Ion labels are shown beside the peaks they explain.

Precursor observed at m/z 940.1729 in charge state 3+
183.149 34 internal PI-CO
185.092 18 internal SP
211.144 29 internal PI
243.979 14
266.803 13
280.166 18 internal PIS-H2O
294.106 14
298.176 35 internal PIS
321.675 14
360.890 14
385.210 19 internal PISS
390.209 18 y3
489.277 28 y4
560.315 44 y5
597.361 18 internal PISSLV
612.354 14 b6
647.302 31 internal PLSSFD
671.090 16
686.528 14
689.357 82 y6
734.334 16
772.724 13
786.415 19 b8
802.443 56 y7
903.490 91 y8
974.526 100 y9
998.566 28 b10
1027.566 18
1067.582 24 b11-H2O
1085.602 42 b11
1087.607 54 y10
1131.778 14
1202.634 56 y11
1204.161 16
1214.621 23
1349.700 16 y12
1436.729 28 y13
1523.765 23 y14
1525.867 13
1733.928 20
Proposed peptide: AAMKPISSLVSPLSSFDLATLEAVQSR (very strong, 99%)
Elemental formula: C124H208N32O40S | Theoretical neutral mass: 2817.4946 Da | Share of listed intensity explained: 80% | Backbone bonds with an ion: 16 of 26 | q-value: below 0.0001 | Protein: Chorismate synthase (aroC, Q8KCI9)

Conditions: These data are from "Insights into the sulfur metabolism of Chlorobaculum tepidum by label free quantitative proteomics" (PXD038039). The sample was prepared from Chlorobaculum tepidum TLS. Proteolysis was carried out with trypsin. Peptides were fragmented with HCD.